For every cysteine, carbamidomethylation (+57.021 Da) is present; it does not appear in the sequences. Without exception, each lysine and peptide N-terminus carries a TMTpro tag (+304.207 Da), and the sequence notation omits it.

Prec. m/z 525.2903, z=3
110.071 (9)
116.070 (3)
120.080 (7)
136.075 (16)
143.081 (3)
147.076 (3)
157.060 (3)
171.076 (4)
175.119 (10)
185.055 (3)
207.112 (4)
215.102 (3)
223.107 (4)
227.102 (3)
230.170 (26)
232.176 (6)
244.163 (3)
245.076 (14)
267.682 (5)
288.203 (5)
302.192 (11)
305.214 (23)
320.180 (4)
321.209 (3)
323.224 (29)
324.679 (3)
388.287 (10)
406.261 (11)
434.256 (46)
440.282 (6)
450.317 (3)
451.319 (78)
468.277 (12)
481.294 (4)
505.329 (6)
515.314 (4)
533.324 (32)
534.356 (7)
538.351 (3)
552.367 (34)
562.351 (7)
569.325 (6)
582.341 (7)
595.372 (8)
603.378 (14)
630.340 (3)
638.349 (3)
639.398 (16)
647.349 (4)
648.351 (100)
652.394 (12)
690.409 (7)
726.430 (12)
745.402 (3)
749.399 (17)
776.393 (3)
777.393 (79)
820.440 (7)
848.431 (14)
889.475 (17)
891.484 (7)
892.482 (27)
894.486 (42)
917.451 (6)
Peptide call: EVDEASSTK, almost certain
Elemental formula: C54[13C]14H114N12[15N]4O25; Calculated mass: 1572.8492 Da; Mass error: -0.1 ppm; Intensity explained: 58%; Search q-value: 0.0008; From protein: Protein PRRC2C (Prrc2c, Q3TLH4); Residues: 367-375; Residues whose order the peaks leave open: none
What each peak is: internal-VD at 215.10, internal-DE at 245.08, y2-H2O++ at 267.68, whole tag at 305.21, a1+ at 406.26, b1+ at 434.26, y1+ at 451.32, a2+ at 505.33, b2-H2O+ at 515.31, b2+ at 533.32, y2-H2O+ at 534.36, y2+ at 552.37, b3-H2O+ at 630.34, y3+ at 639.40, b3+ at 648.35, y4+ at 726.43, a4+ at 749.40, b4+ at 777.39, a5+ at 820.44, b5+ at 848.43, b6-H2O+ at 917.45

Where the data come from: Sample organism: Mus musculus. Experimental condition: material: chondrocytes; extract: total protein (unenriched); fraction: 02. Proteolytic enzyme: trypsin. For these measurements the instrument was Orbitrap Fusion Lumos.